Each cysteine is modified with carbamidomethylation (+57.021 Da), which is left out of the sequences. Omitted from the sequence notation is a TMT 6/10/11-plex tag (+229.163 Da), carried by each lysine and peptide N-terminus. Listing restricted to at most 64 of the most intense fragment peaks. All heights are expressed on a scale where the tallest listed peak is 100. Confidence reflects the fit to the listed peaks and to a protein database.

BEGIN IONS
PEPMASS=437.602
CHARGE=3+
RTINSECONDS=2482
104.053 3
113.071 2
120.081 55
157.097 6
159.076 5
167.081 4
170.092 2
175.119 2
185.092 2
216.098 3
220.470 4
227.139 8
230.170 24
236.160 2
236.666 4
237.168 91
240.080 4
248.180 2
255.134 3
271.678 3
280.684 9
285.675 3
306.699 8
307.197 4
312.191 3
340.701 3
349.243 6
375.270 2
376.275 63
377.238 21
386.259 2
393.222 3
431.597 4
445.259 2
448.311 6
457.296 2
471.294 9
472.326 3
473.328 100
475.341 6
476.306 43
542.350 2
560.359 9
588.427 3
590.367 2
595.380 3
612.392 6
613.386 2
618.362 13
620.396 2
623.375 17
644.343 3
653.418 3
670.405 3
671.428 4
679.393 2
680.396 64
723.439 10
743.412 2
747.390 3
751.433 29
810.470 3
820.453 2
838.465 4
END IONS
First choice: FVFGASPK
P(correct): 0.99
Explained intensity: 83%
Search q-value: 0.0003
Order not fixed by the main ion series: none
Ions assigned: 376.275 y1 +K | 473.328 y2 +P | 237.168 y2++ | 560.359 y3 +S | 280.684 y3++ | 312.191 y7+++ | 377.238 b1 +F | 476.306 b2 +V | 623.375 b3 +F | 680.396 b4 +G | 751.433 b5 +A | 838.465 b6 +S | 542.350 y3-H2O | 271.678 y3-H2O++ | 613.386 y4-H2O | 307.197 y4-H2O++ | 670.405 y5-H2O | 820.453 b6-H2O | 349.243 a1 | 448.311 a2 | 595.380 a3 | 723.439 a5 | 810.470 a6 | 431.597 prec-H2O+++ | 157.097 int. SP-CO | 159.076 int. AS | 167.081 int. SP-H2O | 185.092 int. SP | 216.098 int. GAS | 120.081 Imm-F | 230.170 whole tag

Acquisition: This sample is of Oceanidesulfovibrio marinus origin. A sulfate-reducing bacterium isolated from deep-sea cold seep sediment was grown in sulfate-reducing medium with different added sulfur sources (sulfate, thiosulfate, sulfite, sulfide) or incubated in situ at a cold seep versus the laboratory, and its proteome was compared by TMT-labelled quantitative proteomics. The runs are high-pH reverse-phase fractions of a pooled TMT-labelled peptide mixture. Sample details: run type: fraction series; strain: CS1; material: cells. Proteolytic enzyme: trypsin. The peptide ions were fragmented by HCD; the mass spectrometer was Q Exactive Plus.